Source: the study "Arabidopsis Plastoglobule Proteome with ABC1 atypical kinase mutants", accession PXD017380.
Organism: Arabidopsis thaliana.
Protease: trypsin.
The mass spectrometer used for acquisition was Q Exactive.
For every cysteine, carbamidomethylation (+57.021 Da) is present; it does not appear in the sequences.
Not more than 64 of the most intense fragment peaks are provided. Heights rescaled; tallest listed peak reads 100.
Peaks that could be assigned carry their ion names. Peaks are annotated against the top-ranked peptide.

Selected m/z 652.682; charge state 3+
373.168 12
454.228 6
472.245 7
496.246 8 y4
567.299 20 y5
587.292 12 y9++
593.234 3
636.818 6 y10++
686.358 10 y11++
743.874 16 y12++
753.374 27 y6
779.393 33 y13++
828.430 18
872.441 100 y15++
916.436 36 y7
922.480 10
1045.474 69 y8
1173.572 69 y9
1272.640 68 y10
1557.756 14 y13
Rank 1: LVSVADVVKEYWATYGR
Assignment confidence: 0.99
Other possibilities: none
Share of listed intensity explained: 90%
Backbone bonds with an ion: 11 of 16
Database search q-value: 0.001
Observed mass: 1955.024 Da
Stretches of unproven order: L1-V2, S3-V4, T14-R17